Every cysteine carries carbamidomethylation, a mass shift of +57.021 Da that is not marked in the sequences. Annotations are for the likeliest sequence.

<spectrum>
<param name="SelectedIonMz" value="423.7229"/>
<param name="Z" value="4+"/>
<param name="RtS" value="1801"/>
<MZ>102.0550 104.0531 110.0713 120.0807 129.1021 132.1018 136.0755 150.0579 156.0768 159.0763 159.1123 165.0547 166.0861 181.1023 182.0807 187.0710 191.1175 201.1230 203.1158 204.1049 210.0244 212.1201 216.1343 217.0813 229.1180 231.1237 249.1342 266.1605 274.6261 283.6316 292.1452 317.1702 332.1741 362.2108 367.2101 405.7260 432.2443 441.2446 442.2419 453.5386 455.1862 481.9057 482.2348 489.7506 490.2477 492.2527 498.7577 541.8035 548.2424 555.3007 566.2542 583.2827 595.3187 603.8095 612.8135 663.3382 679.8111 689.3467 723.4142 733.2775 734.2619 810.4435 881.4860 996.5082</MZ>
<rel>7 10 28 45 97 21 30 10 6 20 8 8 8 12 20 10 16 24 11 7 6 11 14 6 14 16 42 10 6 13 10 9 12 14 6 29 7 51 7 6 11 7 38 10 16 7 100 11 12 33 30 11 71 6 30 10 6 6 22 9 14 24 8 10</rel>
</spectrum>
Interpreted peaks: 110.0713 imm H, 136.0755 imm Y, 159.0763 int. AS, 182.0807 y1, 187.0710 int. DA, 201.1230 int. DL-CO, 216.1343 int. SK, 217.0813 int. TD, 229.1180 int. DL, 249.1342 b2-NH3, 266.1605 b2, 283.6316 b5-NH3²⁺, 292.1452 b5²⁺, 332.1741 y12⁴⁺, 362.2108 y6²⁺, 367.2101 b3, 405.7260 y7²⁺, 432.2443 y8-H2O²⁺, 441.2446 y8²⁺, 455.1862 int. HTTD, 482.2348 y4, 489.7506 y9-H2O²⁺, 490.2477 y9-NH3²⁺, 498.7577 y9²⁺, 555.3007 y10²⁺, 566.2542 b5-NH3, 583.2827 b5, 595.3187 y5, 603.8095 y11-H2O²⁺, 612.8135 y11²⁺, 663.3382 y12²⁺, 723.4142 y6, 810.4435 y7, 881.4860 y8, 996.5082 y9
Plausible peptides:
1. KHTTDLDASKIRSGY (confidence 0.99)
Modifications: none | Molecular formula: C72H118N22O25 | Observed mass: 1690.862 Da | Order not fixed by the main ion series: K1-H2, R12-G14

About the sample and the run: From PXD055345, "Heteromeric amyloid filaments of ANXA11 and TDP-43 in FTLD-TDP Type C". Source species: Homo sapiens. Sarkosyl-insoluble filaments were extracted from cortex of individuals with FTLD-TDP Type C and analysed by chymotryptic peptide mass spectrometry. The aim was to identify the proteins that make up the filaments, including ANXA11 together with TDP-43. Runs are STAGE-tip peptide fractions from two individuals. Conditions of this sample: material: prefrontal cortex, sarkosyl-insoluble filament extract; clinical group: FTLD-TDP type C; extract: sarkosyl-insoluble, chymotrypsin digest; fraction: 3. The digestion used chymotrypsin. Acquired on Q Exactive Plus with HCD.